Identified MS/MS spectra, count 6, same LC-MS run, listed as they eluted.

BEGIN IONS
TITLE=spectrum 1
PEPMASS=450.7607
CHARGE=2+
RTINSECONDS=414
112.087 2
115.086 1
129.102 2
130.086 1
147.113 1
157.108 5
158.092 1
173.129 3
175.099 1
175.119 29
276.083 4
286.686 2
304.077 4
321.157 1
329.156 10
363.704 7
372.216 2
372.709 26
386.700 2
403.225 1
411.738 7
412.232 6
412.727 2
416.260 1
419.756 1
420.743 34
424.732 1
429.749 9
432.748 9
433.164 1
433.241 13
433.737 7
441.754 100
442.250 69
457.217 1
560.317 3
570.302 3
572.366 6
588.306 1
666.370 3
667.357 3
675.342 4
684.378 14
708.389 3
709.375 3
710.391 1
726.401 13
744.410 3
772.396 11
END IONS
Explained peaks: 175.119 -> y1 +R, 572.366 -> y5, 286.686 -> y5(2+), 744.410 -> y7 +GD, 372.709 -> y7(2+), 329.156 -> b3 +RGD, 457.217 -> b5 +GA, 570.302 -> b6 +L, 726.401 -> b7 +R, 363.704 -> b7(2+), 157.108 -> y1-H2O, 158.092 -> y1-NH3, 708.389 -> b7-H2O, 709.375 -> b7-NH3, 441.754 -> prec-H2O(2+), 442.250 -> prec-NH3(2+), 112.087 -> imm(R-NH3)
Top hit: RGDGALRR - firm
Calculated monoisotopic mass: 899.5049 Da
Share of listed intensity explained: 65%
Bond coverage: 5 of 7

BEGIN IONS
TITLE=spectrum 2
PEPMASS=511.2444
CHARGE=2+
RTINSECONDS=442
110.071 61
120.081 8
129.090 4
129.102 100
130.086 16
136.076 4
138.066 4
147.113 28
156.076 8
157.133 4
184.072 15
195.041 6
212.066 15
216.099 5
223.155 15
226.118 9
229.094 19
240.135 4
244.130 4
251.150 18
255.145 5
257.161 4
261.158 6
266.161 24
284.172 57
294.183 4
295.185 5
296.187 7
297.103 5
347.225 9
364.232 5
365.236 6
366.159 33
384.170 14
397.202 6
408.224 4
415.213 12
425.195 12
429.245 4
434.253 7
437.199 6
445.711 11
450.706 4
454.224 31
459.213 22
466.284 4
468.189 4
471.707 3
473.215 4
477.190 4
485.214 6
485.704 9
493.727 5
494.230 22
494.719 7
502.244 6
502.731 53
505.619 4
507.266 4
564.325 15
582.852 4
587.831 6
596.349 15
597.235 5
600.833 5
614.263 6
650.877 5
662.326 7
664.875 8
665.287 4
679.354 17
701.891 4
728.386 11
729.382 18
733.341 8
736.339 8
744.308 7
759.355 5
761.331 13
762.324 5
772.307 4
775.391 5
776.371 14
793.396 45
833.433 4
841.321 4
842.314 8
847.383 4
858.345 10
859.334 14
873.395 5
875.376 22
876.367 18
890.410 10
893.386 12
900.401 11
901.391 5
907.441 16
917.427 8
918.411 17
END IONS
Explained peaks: 147.113 -> y1 +K, 261.158 -> y2 +N, 408.224 -> y3 +F, 564.325 -> y4 +R, 679.354 -> y5 +D, 793.396 -> y6 +N, 397.202 -> y6(2+), 907.441 -> y7 +N, 454.224 -> y7(2+), 229.094 -> b2 +NN, 614.263 -> b5 +NDR, 761.331 -> b6 +F, 875.376 -> b7 +N, 129.102 -> y1-H2O, 130.086 -> y1-NH3, 244.130 -> y2-NH3, 662.326 -> y5-NH3, 775.391 -> y6-H2O, 776.371 -> y6-NH3, 890.410 -> y7-NH3, 445.711 -> y7-NH3(2+), 212.066 -> b2-NH3, 597.235 -> b5-NH3, 744.308 -> b6-NH3, 858.345 -> b7-NH3, 733.341 -> a6, 847.383 -> a7, 502.244 -> prec-H2O(2+), 502.731 -> prec-NH3(2+), 120.081 -> imm(F)
Top hit: NNNDRFNK - firm
Calculated monoisotopic mass: 1020.4737 Da
Share of listed intensity explained: 43%
Bond coverage: 7 of 7

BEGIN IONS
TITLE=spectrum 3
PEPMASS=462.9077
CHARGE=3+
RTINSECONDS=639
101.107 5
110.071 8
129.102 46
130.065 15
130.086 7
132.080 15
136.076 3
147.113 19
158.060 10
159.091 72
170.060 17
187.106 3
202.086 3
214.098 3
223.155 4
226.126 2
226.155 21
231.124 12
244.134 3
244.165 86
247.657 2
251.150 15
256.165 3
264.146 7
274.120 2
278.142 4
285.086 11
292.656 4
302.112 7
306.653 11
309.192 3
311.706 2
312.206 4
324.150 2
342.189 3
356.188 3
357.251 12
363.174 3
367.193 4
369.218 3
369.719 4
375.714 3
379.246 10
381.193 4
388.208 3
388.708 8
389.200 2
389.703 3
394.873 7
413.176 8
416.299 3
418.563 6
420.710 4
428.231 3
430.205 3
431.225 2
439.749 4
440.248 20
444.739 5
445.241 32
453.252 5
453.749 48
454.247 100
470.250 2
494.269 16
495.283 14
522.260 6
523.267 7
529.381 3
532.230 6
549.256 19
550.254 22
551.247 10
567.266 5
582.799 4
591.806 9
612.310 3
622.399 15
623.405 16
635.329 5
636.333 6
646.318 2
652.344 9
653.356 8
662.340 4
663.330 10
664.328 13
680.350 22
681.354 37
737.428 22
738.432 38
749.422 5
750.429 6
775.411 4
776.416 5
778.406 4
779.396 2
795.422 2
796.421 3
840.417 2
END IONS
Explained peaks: 775.411 -> y7, 388.208 -> y7(2+), 278.142 -> b4(2+), 612.310 -> b5 +G, 306.653 -> b5(2+), 356.188 -> b6(2+) +V, 840.417 -> b7 +E, 420.710 -> b7(2+), 470.250 -> b8(2+) +V, 591.806 -> b10(2+) +KD, 187.106 -> y2-H2O, 582.799 -> b10-H2O(2+), 101.107 -> imm(K), 110.071 -> imm(H)
Top hit: FRNHGVEVKDVS - good
Calculated monoisotopic mass: 1385.7052 Da
Share of listed intensity explained: 6%
Bond coverage: 6 of 11
Looks chimeric with: WDKHLPK (2+, m/z 462.26): 147.113 -> y1, 244.165 -> y2, 302.112 -> b2, 357.251 -> y3, 567.266 -> b4, 680.350 -> b5, 737.428 -> y6

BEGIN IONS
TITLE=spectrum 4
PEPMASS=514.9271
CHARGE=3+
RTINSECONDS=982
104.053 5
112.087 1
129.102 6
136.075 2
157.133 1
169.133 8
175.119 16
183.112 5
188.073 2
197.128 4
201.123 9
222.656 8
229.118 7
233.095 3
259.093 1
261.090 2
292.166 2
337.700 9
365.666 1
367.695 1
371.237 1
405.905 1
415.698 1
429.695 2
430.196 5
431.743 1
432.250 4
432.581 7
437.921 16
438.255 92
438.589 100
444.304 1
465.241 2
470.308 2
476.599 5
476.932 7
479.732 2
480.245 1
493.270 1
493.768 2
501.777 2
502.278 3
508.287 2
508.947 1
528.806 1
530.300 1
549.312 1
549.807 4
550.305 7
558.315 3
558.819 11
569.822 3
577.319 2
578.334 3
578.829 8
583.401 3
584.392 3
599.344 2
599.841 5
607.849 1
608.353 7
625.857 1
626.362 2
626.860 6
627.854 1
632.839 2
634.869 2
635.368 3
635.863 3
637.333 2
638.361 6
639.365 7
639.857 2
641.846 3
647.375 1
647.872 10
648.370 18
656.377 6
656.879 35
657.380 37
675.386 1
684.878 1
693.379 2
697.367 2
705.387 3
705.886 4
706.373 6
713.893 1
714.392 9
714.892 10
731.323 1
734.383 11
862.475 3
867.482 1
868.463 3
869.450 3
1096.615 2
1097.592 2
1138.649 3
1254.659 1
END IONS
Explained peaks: 175.119 -> y1 +R, 508.287 -> y4 +FSV, 637.333 -> y5 +E, 734.383 -> y6 +P, 367.695 -> y6(2+), 862.475 -> y7 +K, 431.743 -> y7(2+), 577.319 -> y9(2+) +YK, 641.846 -> y10(2+) +E, 261.090 -> b2 +ME, 632.839 -> y10-H2O(2+), 233.095 -> a2, 104.053 -> imm(M), 112.087 -> imm(R-NH3), 136.075 -> imm(Y)
Top hit: MEEYKKPEFSVR - good
Calculated monoisotopic mass: 1541.7548 Da
Share of listed intensity explained: 9%
Bond coverage: 7 of 11

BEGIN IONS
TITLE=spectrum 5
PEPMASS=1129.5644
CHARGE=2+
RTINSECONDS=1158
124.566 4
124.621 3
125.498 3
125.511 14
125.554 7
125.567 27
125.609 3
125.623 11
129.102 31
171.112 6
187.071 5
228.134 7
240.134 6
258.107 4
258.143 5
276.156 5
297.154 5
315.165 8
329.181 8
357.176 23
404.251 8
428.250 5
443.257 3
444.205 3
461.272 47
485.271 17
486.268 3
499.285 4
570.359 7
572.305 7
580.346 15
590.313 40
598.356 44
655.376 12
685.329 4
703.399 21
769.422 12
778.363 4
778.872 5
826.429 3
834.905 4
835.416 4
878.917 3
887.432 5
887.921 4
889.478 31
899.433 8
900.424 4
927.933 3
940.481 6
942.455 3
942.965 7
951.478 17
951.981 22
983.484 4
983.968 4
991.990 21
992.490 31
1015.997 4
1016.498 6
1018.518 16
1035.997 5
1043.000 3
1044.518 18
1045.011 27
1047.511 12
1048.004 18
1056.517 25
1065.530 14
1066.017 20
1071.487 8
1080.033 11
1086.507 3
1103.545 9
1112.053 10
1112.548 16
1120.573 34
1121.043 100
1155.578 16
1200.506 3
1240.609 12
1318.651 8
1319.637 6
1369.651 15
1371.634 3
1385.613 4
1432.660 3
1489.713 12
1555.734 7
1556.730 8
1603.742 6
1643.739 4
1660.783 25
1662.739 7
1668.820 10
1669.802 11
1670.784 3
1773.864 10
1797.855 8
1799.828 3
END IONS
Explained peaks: 276.156 -> y2 +EK, 404.251 -> y3 +K, 461.272 -> y4 +G, 590.313 -> y5 +E, 703.399 -> y6 +I, 889.478 -> y7 +W, 1018.518 -> y8 +E, 1155.578 -> y9 +H, 1318.651 -> y10 +Y, 1432.660 -> y11 +N, 1489.713 -> y12 +G, 1603.742 -> y13 +N, 1660.783 -> y14 +G, 1773.864 -> y15 +L, 887.432 -> y15(2+), 951.478 -> y16(2+) +K, 1015.997 -> y17(2+) +E, 1044.518 -> y18(2+) +G, 1080.033 -> y19(2+) +A, 171.112 -> b2 +VA, 228.134 -> b3 +G, 357.176 -> b4 +E, 485.271 -> b5 +K, 598.356 -> b6 +L, 655.376 -> b7 +G, 769.422 -> b8 +N, 826.429 -> b9 +G, 940.481 -> b10 +N, 1103.545 -> b11 +Y, 1240.609 -> b12 +H, 1369.651 -> b13 +E, 685.329 -> b13(2+), 1555.734 -> b14 +W, 778.363 -> b14(2+), 1668.820 -> b15 +I, 834.905 -> b15(2+), 1797.855 -> b16 +E, 899.433 -> b16(2+), 927.933 -> b17(2+) +G, 991.990 -> b18(2+) +K, 1056.517 -> b19(2+) +E, 129.102 -> y1-H2O, 258.143 -> y2-H2O, 443.257 -> y4-H2O, 572.305 -> y5-H2O, 1643.739 -> y14-NH3, 878.917 -> y15-NH3(2+), 942.965 -> y16-NH3(2+), 1035.997 -> y18-NH3(2+), 580.346 -> b6-H2O, 1086.507 -> b11-NH3, 983.484 -> b18-NH3(2+), 1047.511 -> b19-H2O(2+), 1048.004 -> b19-NH3(2+), 329.181 -> a4, 570.359 -> a6, 1120.573 -> prec-H2O(2+), 1121.043 -> prec-NH3(2+), 187.071 -> GE internal, 258.107 -> AGE internal, 297.154 -> GEK-H2O internal, 315.165 -> GEK internal, 428.250 -> GEKL internal, 778.872 -> b14(2+) 13C, 951.981 -> y16(2+) 13C, 992.490 -> b18(2+) 13C, 1016.498 -> y17(2+) 13C, 1045.011 -> y18(2+) 13C, 1556.730 -> b14 13C
Top hit: VAGEKLGNGNYHEWIEGKEK - firm
Calculated monoisotopic mass: 2257.1127 Da
Share of listed intensity explained: 81%
Bond coverage: 19 of 19

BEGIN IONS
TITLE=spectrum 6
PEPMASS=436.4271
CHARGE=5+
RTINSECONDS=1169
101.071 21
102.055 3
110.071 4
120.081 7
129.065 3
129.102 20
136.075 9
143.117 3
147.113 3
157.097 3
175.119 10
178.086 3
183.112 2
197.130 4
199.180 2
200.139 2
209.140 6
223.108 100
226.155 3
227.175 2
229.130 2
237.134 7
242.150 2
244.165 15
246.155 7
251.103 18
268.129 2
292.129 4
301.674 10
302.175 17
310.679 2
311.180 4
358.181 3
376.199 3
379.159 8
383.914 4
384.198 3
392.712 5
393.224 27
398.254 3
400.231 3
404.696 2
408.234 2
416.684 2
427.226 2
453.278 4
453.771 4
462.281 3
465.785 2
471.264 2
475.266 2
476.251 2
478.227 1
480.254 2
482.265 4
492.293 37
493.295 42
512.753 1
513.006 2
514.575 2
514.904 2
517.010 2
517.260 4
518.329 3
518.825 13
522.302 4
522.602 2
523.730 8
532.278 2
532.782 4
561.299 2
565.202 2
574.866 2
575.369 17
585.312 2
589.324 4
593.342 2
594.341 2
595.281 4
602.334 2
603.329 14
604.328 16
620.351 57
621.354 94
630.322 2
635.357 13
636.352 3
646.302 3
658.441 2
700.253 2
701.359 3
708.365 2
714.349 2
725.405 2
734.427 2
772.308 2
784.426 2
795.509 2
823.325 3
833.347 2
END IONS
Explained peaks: 175.119 -> y1 +R, 480.254 -> y4 +TGF, 595.281 -> y5 +D, 708.365 -> y6 +L, 476.251 -> y8(2+) +DK, 532.782 -> y9(2+) +I, 561.299 -> y10(2+) +G, 646.302 -> y17(3+), 482.265 -> b4-H2O, 102.055 -> imm(E), 120.081 -> imm(F)
Top hit: IKEENADKEGIDKLDTGFR - good
Calculated monoisotopic mass: 2177.0964 Da
Share of listed intensity explained: 6%
Bond coverage: 8 of 18
Looks chimeric with: SYQVFAR (2+, m/z 435.73): 246.155 -> y2, 251.103 -> b2, 379.159 -> b3, 393.224 -> y3, 478.227 -> b4, 492.293 -> y4, 620.351 -> y5

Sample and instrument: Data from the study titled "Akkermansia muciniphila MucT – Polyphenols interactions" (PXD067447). The sample analysed here came from Akkermansia muciniphila ATCC BAA-835. The sample: strain: MucT (ATCC BAA-835); material: cells; medium: basal medium; treatment: vehicle control; time: 21 h. Protease for the digest: trypsin. MS/MS on Orbitrap Exploris 480, fragmentation by HCD.